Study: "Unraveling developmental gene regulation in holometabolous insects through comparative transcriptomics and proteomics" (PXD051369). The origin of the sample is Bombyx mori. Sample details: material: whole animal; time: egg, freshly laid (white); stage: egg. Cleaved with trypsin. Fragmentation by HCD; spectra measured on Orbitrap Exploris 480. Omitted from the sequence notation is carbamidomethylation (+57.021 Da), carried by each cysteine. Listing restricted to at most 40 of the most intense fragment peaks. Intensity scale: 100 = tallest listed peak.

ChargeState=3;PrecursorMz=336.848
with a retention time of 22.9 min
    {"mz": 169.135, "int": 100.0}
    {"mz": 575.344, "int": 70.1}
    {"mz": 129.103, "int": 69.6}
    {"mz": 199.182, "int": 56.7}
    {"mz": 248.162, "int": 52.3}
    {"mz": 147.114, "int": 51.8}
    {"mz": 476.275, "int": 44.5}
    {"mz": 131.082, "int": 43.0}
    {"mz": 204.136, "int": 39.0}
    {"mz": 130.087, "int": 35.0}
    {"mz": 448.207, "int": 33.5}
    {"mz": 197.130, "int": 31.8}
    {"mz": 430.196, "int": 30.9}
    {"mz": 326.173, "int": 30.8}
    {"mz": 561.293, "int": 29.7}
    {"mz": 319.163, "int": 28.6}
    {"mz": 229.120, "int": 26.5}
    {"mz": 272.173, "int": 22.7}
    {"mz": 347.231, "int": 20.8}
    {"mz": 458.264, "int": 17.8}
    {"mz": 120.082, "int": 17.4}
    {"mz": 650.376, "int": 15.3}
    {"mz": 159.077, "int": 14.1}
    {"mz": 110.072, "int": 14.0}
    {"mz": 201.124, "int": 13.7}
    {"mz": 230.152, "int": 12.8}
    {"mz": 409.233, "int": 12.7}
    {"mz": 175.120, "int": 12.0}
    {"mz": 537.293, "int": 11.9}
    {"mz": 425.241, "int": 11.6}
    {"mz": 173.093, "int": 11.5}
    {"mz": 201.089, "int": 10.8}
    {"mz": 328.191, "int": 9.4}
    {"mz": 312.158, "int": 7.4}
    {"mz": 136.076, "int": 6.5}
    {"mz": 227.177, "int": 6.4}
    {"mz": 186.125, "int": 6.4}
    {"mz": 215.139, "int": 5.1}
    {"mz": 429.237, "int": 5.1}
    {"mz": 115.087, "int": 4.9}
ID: SAAELQHPR
Match confidence: 90%
Share of listed intensity explained: 14%
Cleavages seen: 6 of 8
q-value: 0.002
Neutral mass: 1007.522 Da
Termini: one end was not made by the enzyme
Order not shown by the fragments: S1-A2, A3-E4
Fragment annotation: 110.07 is imm. H, 131.08 is a2, 159.08 is b2, 175.12 is y1, 272.17 is y2, 409.23 is y3, 537.29 is y4, 650.38 is y5